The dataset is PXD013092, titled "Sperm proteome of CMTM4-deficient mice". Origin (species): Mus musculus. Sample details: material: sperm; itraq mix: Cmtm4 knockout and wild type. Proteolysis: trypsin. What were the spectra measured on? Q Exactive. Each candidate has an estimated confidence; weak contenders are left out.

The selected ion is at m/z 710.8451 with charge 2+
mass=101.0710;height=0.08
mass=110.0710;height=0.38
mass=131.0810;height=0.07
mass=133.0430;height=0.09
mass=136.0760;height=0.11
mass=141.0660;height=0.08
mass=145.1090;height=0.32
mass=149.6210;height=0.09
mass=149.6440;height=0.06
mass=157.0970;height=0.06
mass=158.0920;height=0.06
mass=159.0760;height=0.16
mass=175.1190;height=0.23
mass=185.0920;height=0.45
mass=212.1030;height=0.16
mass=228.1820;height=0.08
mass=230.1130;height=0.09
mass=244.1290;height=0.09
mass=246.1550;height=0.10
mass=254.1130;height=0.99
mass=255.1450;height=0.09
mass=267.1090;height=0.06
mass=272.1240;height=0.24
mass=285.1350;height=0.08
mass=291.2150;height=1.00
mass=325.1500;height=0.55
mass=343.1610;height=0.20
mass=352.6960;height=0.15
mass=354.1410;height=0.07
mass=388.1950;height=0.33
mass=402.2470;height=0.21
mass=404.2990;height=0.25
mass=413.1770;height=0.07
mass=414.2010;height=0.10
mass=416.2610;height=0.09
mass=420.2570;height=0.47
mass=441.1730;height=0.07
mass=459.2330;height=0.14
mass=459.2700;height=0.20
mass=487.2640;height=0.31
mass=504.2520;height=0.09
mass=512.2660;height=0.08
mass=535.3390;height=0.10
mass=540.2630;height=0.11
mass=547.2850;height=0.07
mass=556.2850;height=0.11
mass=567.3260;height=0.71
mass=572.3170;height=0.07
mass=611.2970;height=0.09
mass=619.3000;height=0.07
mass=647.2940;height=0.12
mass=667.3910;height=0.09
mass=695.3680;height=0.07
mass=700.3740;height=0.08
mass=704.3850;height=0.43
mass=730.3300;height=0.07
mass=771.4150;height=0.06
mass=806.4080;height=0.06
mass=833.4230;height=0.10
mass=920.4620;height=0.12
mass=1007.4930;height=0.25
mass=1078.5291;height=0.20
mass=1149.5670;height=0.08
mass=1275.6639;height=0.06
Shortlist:
1. (ac)-AASAASSEHFEK(itraq4) [99%]
Explained intensity: 67%; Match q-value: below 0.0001; Residues the ladder does not order: A1-A2
Fragment assignments:
mass=101.0710;height=0.08 unknown
mass=110.0710;height=0.38 imm H
mass=131.0810;height=0.07 int(AS-CO)
mass=133.0430;height=0.09 unknown
mass=136.0760;height=0.11 unknown
mass=141.0660;height=0.08 int(AS-H2O)
mass=145.1090;height=0.32 cleaved tag
mass=149.6210;height=0.09 unknown
mass=149.6440;height=0.06 unknown
mass=157.0970;height=0.06 a2
mass=158.0920;height=0.06 unknown
mass=159.0760;height=0.16 int(AS)
mass=175.1190;height=0.23 unknown
mass=185.0920;height=0.45 b2
mass=212.1030;height=0.16 int(ASA-H2O)
mass=228.1820;height=0.08 unknown
mass=230.1130;height=0.09 int(ASA)
mass=244.1290;height=0.09 a3
mass=246.1550;height=0.10 unknown
mass=254.1130;height=0.99 b3-H2O
mass=255.1450;height=0.09 unknown
mass=267.1090;height=0.06 int(EH)
mass=272.1240;height=0.24 b3
mass=285.1350;height=0.08 int(HF)
mass=291.2150;height=1.00 y1
mass=325.1500;height=0.55 b4-H2O
mass=343.1610;height=0.20 b4
mass=352.6960;height=0.15 unknown
mass=354.1410;height=0.07 int(SEH)
mass=388.1950;height=0.33 unknown
mass=402.2470;height=0.21 y2-H2O
mass=404.2990;height=0.25 unknown
mass=413.1770;height=0.07 unknown
mass=414.2010;height=0.10 b5
mass=416.2610;height=0.09 unknown
mass=420.2570;height=0.47 y2
mass=441.1730;height=0.07 int(SSEH)
mass=459.2330;height=0.14 unknown
mass=459.2700;height=0.20 unknown
mass=487.2640;height=0.31 unknown
mass=504.2520;height=0.09 y7++
mass=512.2660;height=0.08 unknown
mass=535.3390;height=0.10 unknown
mass=540.2630;height=0.11 unknown
mass=547.2850;height=0.07 unknown
mass=556.2850;height=0.11 unknown
mass=567.3260;height=0.71 y3
mass=572.3170;height=0.07 unknown
mass=611.2970;height=0.09 unknown
mass=619.3000;height=0.07 unknown
mass=647.2940;height=0.12 unknown
mass=667.3910;height=0.09 unknown
mass=695.3680;height=0.07 unknown
mass=700.3740;height=0.08 unknown
mass=704.3850;height=0.43 y4
mass=730.3300;height=0.07 unknown
mass=771.4150;height=0.06 unknown
mass=806.4080;height=0.06 unknown
mass=833.4230;height=0.10 y5
mass=920.4620;height=0.12 y6
mass=1007.4930;height=0.25 y7
mass=1078.5291;height=0.20 y8
mass=1149.5670;height=0.08 y9
mass=1275.6639;height=0.06 unknown